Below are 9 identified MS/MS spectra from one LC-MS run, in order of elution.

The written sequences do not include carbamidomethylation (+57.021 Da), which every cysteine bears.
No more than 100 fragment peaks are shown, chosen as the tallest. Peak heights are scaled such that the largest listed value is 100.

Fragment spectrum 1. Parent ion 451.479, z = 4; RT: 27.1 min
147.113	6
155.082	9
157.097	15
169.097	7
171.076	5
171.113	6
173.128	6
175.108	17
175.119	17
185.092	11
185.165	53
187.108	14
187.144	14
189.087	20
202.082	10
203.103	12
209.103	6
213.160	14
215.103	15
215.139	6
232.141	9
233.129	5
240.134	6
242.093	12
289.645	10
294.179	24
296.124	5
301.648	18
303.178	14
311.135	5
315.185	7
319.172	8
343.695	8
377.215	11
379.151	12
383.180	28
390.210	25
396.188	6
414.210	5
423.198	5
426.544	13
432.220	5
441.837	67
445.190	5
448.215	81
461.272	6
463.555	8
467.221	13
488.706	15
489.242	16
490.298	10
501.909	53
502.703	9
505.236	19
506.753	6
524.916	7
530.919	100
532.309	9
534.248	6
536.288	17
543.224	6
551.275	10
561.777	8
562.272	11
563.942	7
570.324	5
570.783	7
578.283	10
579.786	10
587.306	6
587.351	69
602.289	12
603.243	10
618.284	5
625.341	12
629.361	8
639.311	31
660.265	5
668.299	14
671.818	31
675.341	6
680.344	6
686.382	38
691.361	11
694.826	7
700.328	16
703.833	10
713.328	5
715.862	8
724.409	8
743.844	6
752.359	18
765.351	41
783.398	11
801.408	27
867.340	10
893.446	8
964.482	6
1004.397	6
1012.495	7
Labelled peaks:
y_1: 175.119
y_3: 377.215
y_4: 490.298
y_5: 587.351
y_5^2+: 294.179
y_6: 724.409
y_8: 1012.495
y_8^2+: 506.753
y_9^2+: 570.783
y_10^2+: 639.311
y_10^3+: 426.544
y_11^2+: 703.833
y_12^2+: 752.359
y_12^3+: 501.909
y_13^3+: 530.919
y_14^3+: 563.942
b_2: 213.160
y_5-NH3: 570.324
y_9-H2O^2+: 561.777
y_9-NH3^2+: 562.272
y_11-H2O^2+: 694.826
y_12-NH3^2+: 743.844
a_2: 185.165
Ranked matches:
1. LVSPEHQCQHPLTTR | 0.99

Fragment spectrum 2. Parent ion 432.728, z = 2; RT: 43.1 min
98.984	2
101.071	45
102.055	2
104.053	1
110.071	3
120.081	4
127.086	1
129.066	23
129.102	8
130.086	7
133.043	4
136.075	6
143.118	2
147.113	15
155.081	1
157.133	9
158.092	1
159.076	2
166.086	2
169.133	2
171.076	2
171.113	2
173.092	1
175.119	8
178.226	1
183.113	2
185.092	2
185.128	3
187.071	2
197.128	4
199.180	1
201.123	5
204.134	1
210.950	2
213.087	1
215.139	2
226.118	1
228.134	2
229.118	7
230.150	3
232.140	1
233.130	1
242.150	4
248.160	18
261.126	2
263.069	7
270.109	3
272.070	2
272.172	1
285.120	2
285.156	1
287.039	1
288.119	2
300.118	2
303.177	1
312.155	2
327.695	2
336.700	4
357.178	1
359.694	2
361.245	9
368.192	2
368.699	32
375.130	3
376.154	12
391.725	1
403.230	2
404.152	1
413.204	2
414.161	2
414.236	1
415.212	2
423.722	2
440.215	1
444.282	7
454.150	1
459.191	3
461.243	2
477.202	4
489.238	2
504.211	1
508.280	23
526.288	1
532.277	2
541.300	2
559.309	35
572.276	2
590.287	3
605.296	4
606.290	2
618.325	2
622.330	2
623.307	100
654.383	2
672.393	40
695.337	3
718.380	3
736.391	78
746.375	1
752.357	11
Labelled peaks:
y_1: 147.113
y_2: 248.160
y_3: 361.245
y_4: 508.280
y_5: 623.307
y_5^2+: 312.155
y_6: 736.391
y_6^2+: 368.699
b_2: 129.066
b_3: 242.150
b_4: 357.178
b_5: 504.211
y_1-H2O: 129.102
y_1-NH3: 130.086
y_2-H2O: 230.150
y_4-CH4SO: 444.282
y_5-CH4SO: 559.309
y_5-H2O: 605.296
y_6-CH4SO: 672.393
y_6-H2O: 718.380
y_6-CH4SO^2+: 336.700
y_6-H2O^2+: 359.694
b_5-CH4SO: 440.215
a_2: 101.071
precursor-H2O^2+: 423.722
internal-AL-CO: 157.133
internal-AL: 185.128
internal-LT-H2O: 197.128
internal-LD-CO: 201.123
internal-LT: 215.139
internal-LD: 229.118
internal-M[Oxidation]L-CO: 233.130
internal-M[Oxidation]L: 261.126
internal-DM[Oxidation]: 263.069
internal-LDM[Oxidation]: 376.154
internal-DM[Oxidation]LT: 477.202
internal-LDM[Oxidation]L: 489.238
Imm-M: 104.053
Ranked matches:
1. GALDM[Oxidation]LTK | 0.99

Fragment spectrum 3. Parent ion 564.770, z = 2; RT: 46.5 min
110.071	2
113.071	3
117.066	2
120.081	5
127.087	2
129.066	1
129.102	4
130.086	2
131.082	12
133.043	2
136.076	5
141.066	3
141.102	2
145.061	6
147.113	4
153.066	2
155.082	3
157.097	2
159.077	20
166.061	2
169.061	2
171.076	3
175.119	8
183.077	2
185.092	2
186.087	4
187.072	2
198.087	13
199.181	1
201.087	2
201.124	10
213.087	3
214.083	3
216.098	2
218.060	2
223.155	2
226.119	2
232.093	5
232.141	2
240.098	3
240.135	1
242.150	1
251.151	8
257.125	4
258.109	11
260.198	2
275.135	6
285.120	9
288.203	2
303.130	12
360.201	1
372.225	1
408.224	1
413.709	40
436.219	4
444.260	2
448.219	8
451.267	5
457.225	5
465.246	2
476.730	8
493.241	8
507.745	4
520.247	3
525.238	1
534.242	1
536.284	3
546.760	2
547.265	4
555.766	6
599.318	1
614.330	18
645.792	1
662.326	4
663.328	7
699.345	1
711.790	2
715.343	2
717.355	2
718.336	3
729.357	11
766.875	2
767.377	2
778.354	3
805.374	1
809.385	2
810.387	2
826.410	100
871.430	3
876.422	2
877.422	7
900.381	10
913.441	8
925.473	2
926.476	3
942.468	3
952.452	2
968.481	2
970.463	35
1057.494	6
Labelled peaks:
y_1: 175.119
y_2: 288.203
y_3: 451.267
y_4: 614.330
y_5: 729.357
y_6: 826.410
y_6^2+: 413.709
y_7: 913.441
y_7^2+: 457.225
y_8: 970.463
y_9: 1057.494
b_2: 159.077
b_3: 216.098
b_4: 303.130
y_6-NH3: 809.385
y_7-H2O^2+: 448.219
y_8-H2O: 952.452
y_8-H2O^2+: 476.730
y_9-H2O^2+: 520.247
b_2-H2O: 141.066
b_3-H2O: 198.087
b_4-H2O: 285.120
a_2: 131.082
a_4: 275.135
precursor-H2O^2+: 555.766
internal-SG-CO: 117.066
internal-SG: 145.061
internal-SP-CO: 157.097
internal-SP: 185.092
internal-PD: 213.087
internal-SGS-H2O: 214.083
internal-SGS: 232.093
Imm-Y: 136.076
y_6-NH3 M+1: 810.387
Ranked matches:
1. ASGSPDYYLR | 0.99

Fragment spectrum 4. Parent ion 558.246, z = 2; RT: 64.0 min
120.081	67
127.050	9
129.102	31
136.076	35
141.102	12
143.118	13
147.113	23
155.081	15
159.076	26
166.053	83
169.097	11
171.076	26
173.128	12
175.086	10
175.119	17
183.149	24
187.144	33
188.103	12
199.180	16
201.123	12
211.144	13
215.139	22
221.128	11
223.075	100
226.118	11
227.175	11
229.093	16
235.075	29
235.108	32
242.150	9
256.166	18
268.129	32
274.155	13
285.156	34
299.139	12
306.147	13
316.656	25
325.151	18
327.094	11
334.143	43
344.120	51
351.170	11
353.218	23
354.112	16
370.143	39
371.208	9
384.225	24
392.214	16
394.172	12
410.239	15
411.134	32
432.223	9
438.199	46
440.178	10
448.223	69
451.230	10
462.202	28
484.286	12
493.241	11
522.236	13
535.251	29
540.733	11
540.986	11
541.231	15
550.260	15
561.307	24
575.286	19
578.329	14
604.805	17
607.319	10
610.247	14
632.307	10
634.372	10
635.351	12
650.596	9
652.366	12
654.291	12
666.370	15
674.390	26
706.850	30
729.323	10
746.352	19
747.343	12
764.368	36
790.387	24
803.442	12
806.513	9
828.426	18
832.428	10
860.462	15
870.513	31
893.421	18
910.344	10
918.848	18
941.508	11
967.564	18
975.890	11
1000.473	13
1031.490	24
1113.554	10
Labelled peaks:
y_1: 166.053
y_2: 223.075
y_3: 370.143
y_6: 654.291
b_2: 235.075
b_3: 334.143
b_4: 462.202
b_5: 575.286
b_6: 632.307
b_7: 746.352
b_8: 893.421
y_2-CH4SO: 159.076
b_2-CH4SO: 171.076
b_7-NH3: 729.323
a_3: 306.147
internal-LGN: 285.156
internal-LGNF: 432.223
Imm-F: 120.081
Ranked matches:
1. M[Oxidation]SVQLGNFGM[Oxidation] | 0.99

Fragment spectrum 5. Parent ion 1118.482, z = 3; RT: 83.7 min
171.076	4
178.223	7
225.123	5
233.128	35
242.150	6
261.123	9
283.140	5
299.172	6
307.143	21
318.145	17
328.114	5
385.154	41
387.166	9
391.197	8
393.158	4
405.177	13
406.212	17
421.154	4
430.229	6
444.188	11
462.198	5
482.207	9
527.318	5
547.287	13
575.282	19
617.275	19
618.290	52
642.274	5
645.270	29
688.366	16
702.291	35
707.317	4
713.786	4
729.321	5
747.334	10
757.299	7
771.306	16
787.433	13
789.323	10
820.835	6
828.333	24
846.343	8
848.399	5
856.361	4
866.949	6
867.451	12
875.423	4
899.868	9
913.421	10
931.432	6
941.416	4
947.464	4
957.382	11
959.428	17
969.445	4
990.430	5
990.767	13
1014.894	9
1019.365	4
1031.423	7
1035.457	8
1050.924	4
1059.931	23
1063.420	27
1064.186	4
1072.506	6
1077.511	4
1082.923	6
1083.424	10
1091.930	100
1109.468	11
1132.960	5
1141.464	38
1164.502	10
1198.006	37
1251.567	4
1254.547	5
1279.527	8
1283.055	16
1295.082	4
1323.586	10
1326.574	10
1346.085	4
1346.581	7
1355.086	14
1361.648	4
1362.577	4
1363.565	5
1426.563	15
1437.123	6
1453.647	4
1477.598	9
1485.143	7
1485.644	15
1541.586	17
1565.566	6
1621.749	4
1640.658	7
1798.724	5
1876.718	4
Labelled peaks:
y_2: 307.143
y_3: 406.212
y_4^2+: 261.123
y_5: 618.290
y_6: 747.334
y_7: 875.423
y_8: 1035.457
y_9: 1164.502
y_10: 1279.527
y_11: 1426.563
y_11^2+: 713.786
y_12: 1541.586
y_12^2+: 771.306
y_13: 1640.658
y_13^2+: 820.835
y_15: 1798.724
y_15^2+: 899.868
y_16^2+: 957.382
y_17^2+: 1014.894
y_18^2+: 1063.420
y_19^2+: 1091.930
y_20^2+: 1141.464
y_21^2+: 1198.006
y_22^2+: 1254.547
y_23^2+: 1283.055
y_24^2+: 1326.574
y_25^2+: 1355.086
y_27^2+: 1485.143
y_27^3+: 990.430
b_2: 225.123
b_3: 385.154
b_4: 482.207
b_5: 645.270
b_6: 702.291
b_7: 789.323
b_8: 846.343
b_9: 959.428
b_10: 1072.506
y_6-H2O: 729.321
y_12-CH4SO: 1477.598
y_18-CH4SO^2+: 1031.423
y_19-CH4SO^2+: 1059.931
y_19-H2O^2+: 1082.923
y_19-NH3^2+: 1083.424
y_20-CH4SO^2+: 1109.468
y_20-NH3^2+: 1132.960
y_25-H2O^2+: 1346.085
y_25-NH3^2+: 1346.581
b_8-H2O: 828.333
b_9-H2O: 941.416
a_5: 617.275
a_9: 931.432
internal-PYG: 318.145
internal-PDD: 328.114
internal-PYGS: 405.177
internal-CPY: 421.154
internal-PYGSG: 462.198
internal-PYGSGI: 575.282
y_27^3+ M+1: 990.767
y_27^2+ M+1: 1485.644
Ranked matches:
1. [Gln->pyro-Glu]-QICPYGSGIIVGPDDSAVDM[Oxidation]DECKEPDVCK | 0.99

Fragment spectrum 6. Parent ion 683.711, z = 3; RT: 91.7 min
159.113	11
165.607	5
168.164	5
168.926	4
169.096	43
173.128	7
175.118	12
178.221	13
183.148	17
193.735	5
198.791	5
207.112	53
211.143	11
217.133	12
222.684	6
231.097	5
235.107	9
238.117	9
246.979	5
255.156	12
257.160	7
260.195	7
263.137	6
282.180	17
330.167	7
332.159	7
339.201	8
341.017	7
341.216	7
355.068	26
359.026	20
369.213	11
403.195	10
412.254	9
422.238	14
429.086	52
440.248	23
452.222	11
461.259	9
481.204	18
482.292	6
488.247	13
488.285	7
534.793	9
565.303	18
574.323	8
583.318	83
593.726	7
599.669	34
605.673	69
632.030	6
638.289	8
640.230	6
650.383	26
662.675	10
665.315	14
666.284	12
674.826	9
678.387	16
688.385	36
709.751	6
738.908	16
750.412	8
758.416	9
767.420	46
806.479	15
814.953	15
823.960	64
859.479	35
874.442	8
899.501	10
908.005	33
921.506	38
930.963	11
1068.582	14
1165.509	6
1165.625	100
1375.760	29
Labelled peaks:
y_1: 175.118
y_3: 452.222
y_4: 565.303
y_5: 678.387
y_6: 806.479
y_7: 921.506
y_7^2+: 461.259
y_8: 1068.582
y_8^2+: 534.793
y_9: 1165.625
y_9^2+: 583.318
y_11: 1375.760
y_11^2+: 688.385
y_12^2+: 738.908
y_13^2+: 767.420
y_14^2+: 823.960
y_15^2+: 859.479
y_16^2+: 908.005
y_16^3+: 605.673
b_2: 235.107
b_3: 332.159
b_4: 403.195
y_13-H2O^2+: 758.416
y_14-H2O^2+: 814.953
y_16-NH3^2+: 899.501
a_2: 207.112
internal-PA: 169.096
internal-PI-CO: 183.148
internal-PI: 211.143
internal-PAI: 282.180
internal-PAIG: 339.201
internal-IGTP: 369.213
internal-PAIGT: 440.248
internal-PFDK: 488.247
Ranked matches:
1. AYPAIGTPIPFDKILYNR | 0.99

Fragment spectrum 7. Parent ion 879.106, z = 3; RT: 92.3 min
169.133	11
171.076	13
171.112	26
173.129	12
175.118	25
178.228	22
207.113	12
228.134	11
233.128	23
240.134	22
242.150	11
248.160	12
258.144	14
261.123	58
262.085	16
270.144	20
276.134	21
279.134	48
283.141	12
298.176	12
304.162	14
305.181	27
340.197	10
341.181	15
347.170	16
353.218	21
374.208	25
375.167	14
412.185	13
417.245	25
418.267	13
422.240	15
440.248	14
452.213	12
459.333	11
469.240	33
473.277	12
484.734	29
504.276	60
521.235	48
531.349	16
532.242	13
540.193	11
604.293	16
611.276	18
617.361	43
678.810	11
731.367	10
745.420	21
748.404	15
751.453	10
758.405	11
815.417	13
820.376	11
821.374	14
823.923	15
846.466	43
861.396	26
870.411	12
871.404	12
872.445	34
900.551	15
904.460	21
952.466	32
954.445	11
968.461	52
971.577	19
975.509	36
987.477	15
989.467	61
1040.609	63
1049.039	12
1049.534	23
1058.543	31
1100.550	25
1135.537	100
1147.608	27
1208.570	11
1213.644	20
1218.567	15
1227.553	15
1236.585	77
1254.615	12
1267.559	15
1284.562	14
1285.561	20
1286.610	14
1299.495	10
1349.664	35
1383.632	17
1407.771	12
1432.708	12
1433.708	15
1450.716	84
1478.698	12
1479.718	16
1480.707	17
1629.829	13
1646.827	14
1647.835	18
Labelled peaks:
y_1: 175.118
y_2: 304.162
y_3: 417.245
y_4: 504.276
y_5: 617.361
y_6: 745.420
y_7: 846.466
y_8: 975.509
y_9: 1135.537
y_10: 1236.585
y_11: 1349.664
y_12: 1450.716
y_14: 1646.827
y_14^2+: 823.923
b_5: 521.235
b_7: 731.367
b_10: 989.467
y_10-H2O: 1218.567
y_12-H2O: 1432.708
y_14-NH3^2+: 815.417
y_19-H2O^2+: 1049.039
y_19-NH3^2+: 1049.534
b_4-H2O: 375.167
internal-ISG-H2O: 240.134
internal-ISG: 258.144
internal-PIS: 298.176
internal-PISGN: 469.240
y_12-H2O M+1: 1433.708
y_14 M+1: 1647.835
Ranked matches:
1. ASSFQPISGNPVTLTCETQLSLER | 0.99

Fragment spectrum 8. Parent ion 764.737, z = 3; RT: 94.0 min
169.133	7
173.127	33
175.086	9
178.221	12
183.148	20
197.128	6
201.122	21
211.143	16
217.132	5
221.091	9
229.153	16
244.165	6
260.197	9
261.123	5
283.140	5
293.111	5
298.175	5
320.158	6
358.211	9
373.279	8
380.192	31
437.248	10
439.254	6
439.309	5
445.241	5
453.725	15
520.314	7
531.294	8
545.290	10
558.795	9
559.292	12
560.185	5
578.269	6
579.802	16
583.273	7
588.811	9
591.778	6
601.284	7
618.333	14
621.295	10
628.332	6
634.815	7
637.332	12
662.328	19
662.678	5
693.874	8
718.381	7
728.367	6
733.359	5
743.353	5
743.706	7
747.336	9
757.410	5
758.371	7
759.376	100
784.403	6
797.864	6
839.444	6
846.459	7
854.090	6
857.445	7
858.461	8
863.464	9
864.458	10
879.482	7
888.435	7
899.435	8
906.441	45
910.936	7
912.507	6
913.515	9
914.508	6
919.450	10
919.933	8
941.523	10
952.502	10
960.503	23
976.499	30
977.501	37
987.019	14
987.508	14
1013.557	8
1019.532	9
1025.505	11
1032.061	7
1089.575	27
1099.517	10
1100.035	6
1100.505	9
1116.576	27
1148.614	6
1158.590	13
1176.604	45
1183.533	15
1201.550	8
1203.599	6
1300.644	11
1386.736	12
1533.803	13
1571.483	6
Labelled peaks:
y_7: 662.328
y_8: 759.376
y_8^2+: 380.192
y_9: 906.441
y_9^2+: 453.725
y_10: 1019.532
y_11: 1116.576
y_11^2+: 558.795
y_12: 1203.599
y_20^2+: 987.019
b_2: 221.091
b_3: 320.158
b_6: 618.333
b_10: 976.499
b_11: 1089.575
b_11^2+: 545.290
b_12: 1176.604
b_12^2+: 588.811
b_13^2+: 637.332
b_14: 1386.736
b_14^2+: 693.874
b_15: 1533.803
b_12-H2O: 1158.590
b_12-H2O^2+: 579.802
b_13-H2O^2+: 628.332
a_12: 1148.614
internal-LS-CO: 173.127
internal-PI-CO: 183.148
internal-LS: 201.122
internal-PI: 211.143
internal-PGGA: 283.140
internal-LSP: 298.175
internal-PIF: 358.211
internal-SPIF: 445.241
y_11^2+ M+1: 559.292
b_10 M+1: 977.501
Ranked matches:
1. YGVAARPGFGLSPIFPGGACLGK | 0.90

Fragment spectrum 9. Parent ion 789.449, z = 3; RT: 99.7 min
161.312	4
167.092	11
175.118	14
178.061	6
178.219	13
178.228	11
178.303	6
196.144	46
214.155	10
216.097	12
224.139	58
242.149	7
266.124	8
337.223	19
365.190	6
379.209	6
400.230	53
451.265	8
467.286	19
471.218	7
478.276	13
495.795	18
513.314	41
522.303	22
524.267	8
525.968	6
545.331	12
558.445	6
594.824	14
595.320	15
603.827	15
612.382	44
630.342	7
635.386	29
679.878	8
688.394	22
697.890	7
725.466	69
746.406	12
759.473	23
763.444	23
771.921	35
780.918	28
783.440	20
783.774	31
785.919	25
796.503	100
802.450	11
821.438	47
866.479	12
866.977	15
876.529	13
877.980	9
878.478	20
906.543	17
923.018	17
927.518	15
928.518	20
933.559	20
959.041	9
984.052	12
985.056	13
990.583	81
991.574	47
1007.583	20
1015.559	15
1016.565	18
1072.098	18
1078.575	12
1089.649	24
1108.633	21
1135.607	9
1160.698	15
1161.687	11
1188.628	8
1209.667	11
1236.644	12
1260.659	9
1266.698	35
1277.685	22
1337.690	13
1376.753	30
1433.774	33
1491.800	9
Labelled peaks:
y_1: 175.118
y_4: 400.230
y_5: 513.314
y_6: 612.382
y_7: 725.466
y_8: 796.503
y_9: 933.559
y_9^2+: 467.286
y_10: 990.583
y_10^2+: 495.795
y_11: 1089.649
y_11^2+: 545.331
y_12: 1160.698
y_14^2+: 688.394
b_12: 1277.685
b_13: 1376.753
b_14: 1433.774
b_15^2+: 785.919
b_16^2+: 821.438
b_17^2+: 877.980
b_18^2+: 927.518
b_19^2+: 984.052
y_14-NH3^2+: 679.878
b_11-H2O: 1188.628
b_12-NH3: 1260.659
precursor-H2O^3+: 783.440
precursor-NH3^3+: 783.774
internal-LQ-CO: 214.155
internal-NT: 216.097
internal-LQ: 242.149
internal-GHA: 266.124
internal-GHAL: 379.209
Ranked matches:
1. [Gln->pyro-Glu]-QLINALQINNTAVGHALVLPAGR | 0.99

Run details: The sample under study is from Homo sapiens. The study characterizes the extracellular matrix of primary liver cancers (hepatocellular carcinoma and cholangiocarcinoma) by decellularizing tumor and adjacent liver tissue and profiling the matrix proteome, alongside mechanical testing. Tumor and adjacent non-tumor matrix scaffolds from patients were analyzed by label-free proteomics, some with repeat injections. The proteins were cleaved with trypsin. These are HCD spectra acquired on Orbitrap Fusion Lumos.